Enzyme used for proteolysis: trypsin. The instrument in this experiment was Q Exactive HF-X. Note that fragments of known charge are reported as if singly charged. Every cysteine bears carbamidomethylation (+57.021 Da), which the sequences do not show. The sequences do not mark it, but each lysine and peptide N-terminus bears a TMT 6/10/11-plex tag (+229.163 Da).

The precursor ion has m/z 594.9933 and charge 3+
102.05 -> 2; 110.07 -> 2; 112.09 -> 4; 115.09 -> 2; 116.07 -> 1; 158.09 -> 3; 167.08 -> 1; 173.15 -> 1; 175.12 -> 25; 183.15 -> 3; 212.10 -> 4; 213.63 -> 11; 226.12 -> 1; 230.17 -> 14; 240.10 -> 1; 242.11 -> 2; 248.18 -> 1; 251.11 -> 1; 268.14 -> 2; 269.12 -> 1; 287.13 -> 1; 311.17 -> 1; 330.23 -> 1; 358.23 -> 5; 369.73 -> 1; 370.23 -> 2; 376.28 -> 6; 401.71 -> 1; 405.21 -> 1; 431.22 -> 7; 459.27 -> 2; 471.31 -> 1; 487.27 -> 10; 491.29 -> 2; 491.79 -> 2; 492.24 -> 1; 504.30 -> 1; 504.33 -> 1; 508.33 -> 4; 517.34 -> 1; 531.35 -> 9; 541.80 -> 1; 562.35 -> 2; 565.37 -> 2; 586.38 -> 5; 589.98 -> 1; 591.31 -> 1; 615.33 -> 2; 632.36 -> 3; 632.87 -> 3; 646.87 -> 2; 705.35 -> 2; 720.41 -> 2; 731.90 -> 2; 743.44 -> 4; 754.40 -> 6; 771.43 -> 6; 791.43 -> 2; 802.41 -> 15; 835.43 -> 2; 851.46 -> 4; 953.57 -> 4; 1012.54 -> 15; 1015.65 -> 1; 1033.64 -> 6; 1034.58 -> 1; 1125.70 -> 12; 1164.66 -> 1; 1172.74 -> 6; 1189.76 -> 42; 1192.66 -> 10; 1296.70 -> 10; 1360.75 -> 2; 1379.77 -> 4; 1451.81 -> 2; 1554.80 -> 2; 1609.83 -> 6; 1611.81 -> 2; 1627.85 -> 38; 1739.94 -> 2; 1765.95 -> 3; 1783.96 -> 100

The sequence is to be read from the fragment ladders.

Precursor m/z 594.9933 at 3+ works out to 1781.958 Da neutral mass.

y fragments, read from the C-terminus, starting with one water and one proton (19.018):
y1 175.12: +156.10 = R
y3 405.21: +230.09 = a gap (could be E + T, or M + V, in either order)
y4 492.24: +87.03 = S
y5 591.31: +99.07 = V
y6 705.35: +114.04 = N
y7 802.41: +97.06 = P
y9 1012.54: +210.13 = a gap (could be L/I + P, in either order)
y11 1296.70: +284.16 = a gap (could be Q + R, in either order)
From the last y ion up to MH+: 486.27 = a gap (could be A + W, or C(+57.02) + P, or E + Q, after taking off the terminal +229.16, in either order)

b series | from N-terminus | start H+ (1.007):
b1 358.23: +357.22 = Q with the terminal +229.16
b2 487.27: +129.04 = E
b3 615.33: +128.06 = Q
b4 771.43: +156.10 = R
b 1192.66: +421.23 = residues left unassigned

Putting the steps together: QEQR<210.13>PNVS<230.09>R. This is not a full sequence.

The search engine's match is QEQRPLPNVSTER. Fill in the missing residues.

- PL: calculated 210.137, observed 210.13
- TE: calculated 230.090, observed 230.09
Total: 1781.959 Da calculated, 1781.958 Da from the precursor.

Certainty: 0.99
Peak annotations:
- immonium E, 102.05
- immonium R-NH3, 112.09
- y(1)-NH3, 158.09
- y(1), 175.12
- cleaved tag, 230.17
- y(2)-NH3, 287.13
- int PNV, 311.17
- a(1), 330.23
- b(1), 358.23
- y(7)++, 401.71
- y(3), 405.21
- a(2), 459.27
- b(2), 487.27
- b(6)++, 491.29
- b(6)++ M+1, 491.79
- y(4), 492.24
- y(5), 591.31
- b(3), 615.33
- y(6), 705.35
- b(11)-NH3++, 731.90
- a(4), 743.44
- b(4)-NH3, 754.40
- b(4), 771.43
- y(7), 802.41
- b(5)-NH3, 851.46
- y(9), 1012.54
- a(8), 1164.66
- b(8), 1192.66
- y(11), 1296.70
- b(10)-H2O, 1360.75